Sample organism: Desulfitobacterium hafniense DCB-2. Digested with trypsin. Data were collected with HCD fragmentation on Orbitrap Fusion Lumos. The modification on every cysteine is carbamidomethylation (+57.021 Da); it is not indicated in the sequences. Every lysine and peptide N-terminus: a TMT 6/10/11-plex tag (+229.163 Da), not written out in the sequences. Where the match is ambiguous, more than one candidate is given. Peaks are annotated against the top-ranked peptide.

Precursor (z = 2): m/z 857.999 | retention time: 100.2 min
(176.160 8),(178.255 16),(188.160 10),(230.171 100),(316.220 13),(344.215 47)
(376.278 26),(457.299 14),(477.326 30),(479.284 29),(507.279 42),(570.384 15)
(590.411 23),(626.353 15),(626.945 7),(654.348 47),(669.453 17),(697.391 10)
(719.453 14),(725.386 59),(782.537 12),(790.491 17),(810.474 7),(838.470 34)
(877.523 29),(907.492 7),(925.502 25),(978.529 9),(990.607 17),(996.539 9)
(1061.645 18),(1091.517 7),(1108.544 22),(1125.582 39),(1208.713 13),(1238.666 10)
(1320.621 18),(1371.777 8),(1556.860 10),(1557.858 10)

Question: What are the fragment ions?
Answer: 376.278 (y1), 477.326 (y2), 590.411 (y3), 719.453 (y4), 790.491 (y5), 877.523 (y6), 990.607 (y7), 1061.645 (y8), 1208.713 (y9), 1371.777 (y10), 344.215 (b1), 507.279 (b2), 654.348 (b3), 725.386 (b4), 838.470 (b5), 925.502 (b6), 996.539 (b7), 1125.582 (b8), 1238.666 (b9), 907.492 (b6-H2O), 978.529 (b7-H2O), 316.220 (a1), 479.284 (a2), 626.353 (a3), 697.391 (a4), 810.474 (a5), 230.171 (tag ion)

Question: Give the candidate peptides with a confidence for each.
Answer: NYFALSAEITK (99%)

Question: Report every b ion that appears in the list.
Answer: b1, b2, b3, b4, b5, b6, b7, b8 and b9.

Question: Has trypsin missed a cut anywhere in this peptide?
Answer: Count: 0.

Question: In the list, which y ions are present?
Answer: y1, y2, y3, y4, y5, y6, y7, y8, y9 and y10.

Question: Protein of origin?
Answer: peptidylprolyl isomerase (Dhaf_0132, B8FZB8), residues 136 to 146.